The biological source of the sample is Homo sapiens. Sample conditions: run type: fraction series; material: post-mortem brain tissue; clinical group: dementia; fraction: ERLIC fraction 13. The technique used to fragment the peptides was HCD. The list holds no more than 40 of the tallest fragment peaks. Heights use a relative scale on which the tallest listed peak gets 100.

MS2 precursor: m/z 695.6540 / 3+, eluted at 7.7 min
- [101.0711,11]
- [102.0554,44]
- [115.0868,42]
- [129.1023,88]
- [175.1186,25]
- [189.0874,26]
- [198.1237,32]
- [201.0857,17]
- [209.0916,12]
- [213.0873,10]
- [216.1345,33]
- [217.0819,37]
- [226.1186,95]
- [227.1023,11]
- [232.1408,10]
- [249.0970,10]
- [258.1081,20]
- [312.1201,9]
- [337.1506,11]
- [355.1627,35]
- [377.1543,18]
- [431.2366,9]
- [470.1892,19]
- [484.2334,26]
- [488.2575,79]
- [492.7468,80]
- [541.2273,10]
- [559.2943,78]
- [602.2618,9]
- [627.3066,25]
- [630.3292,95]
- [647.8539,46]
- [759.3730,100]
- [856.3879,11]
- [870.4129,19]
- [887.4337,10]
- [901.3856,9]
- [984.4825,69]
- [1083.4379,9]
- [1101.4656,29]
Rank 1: SESKPDQEAEPQEAAGAQGR
Estimated confidence: 99%
Calculated monoisotopic mass: 2083.9407 Da
Mass error: -0.2 ppm
From protein: Band 4.1-like protein 3 (EPB41L3, Q9Y2J2)
Protein positions: 9-28
Species: Homo sapiens
Peak annotations: 101.0711: imm(Q) | 102.0554: imm(E) | 175.1186: y1 | 189.0874: a2 | 198.1237: internal-PQ-CO | 201.0857: internal-EA | 209.0916: internal-EP-H2O | 213.0873: internal-PD | 216.1345: internal-SK | 217.0819: b2 | 226.1186: internal-PQ | 227.1023: internal-EP | 232.1408: y2 | 258.1081: internal-QE | 337.1506: internal-EPQ-H2O | 355.1627: internal-EPQ | 431.2366: y4 | 470.1892: internal-PDQE | 484.2334: y10-NH3^2+ | 488.2575: y5 | 492.7468: y10^2+ | 541.2273: internal-PDQEA | 559.2943: y6 | 630.3292: y7 | 759.3730: y8 | 870.4129: y9-NH3 | 887.4337: y9 | 901.3856: b8 | 984.4825: y10 | 1101.4656: b10